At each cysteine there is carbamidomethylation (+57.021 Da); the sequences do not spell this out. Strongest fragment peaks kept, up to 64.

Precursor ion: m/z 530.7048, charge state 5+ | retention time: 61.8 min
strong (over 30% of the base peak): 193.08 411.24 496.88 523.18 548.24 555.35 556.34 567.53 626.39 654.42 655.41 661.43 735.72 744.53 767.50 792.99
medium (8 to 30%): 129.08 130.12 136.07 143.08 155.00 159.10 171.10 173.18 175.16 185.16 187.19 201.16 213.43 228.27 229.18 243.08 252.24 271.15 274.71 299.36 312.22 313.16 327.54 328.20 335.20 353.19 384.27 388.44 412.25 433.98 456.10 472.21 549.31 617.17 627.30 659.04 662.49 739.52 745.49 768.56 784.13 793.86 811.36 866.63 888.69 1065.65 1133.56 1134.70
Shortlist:
1. RGELVVIVAGAPPGTVGSTNLIHVHR (0.99)
Modified residues: none | Molecular formula: C117H197N37O33 | Explained intensity: 60% | Backbone bonds with an ion: 13 of 25 | Precursor neutral mass: 2648.488 Da | Residues the ladder does not order: R1-V5, A9-A11, P13-G14, T15-V16, G17-L21
Labelled peaks: a1 (129.08) | y1 (175.16) | y4^2+ (274.71) | y2 (312.22) | b7^2+ (384.27) | y3 (411.24) | y3 iso1 (412.25) | b8^2+ (433.98) | y14^3+ (496.88) | y4 (548.24) | y4 iso1 (549.31) | b5 (555.35) | b5 iso1 (556.34) | y10^2+ (567.53) | b6 (654.42) | b6 iso1 (655.41) | b14^2+ (659.04) | y5 (661.43) | y5 iso1 (662.49) | a7 (739.52) | y14^2+ (744.53) | b7 (767.50) | b7 iso1 (768.56) | y15-18^2+ (784.13) | y15^2+ (792.99) | b8 (866.63) | b11 (1065.65) | y10 (1133.56) | a12 (1134.70)

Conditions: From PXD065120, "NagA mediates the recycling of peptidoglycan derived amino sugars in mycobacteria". In terms of species, the sample is from Mycolicibacterium smegmatis. Sample details: material: whole cells; medium: Middlebrook 7H9; time: mid-exponential phase (OD600 0.8); genotype: nagA deletion mutant. Cleaved with trypsin. Instrument | Orbitrap Fusion. The fragment scans are low resolution (about ±0.5 m/z).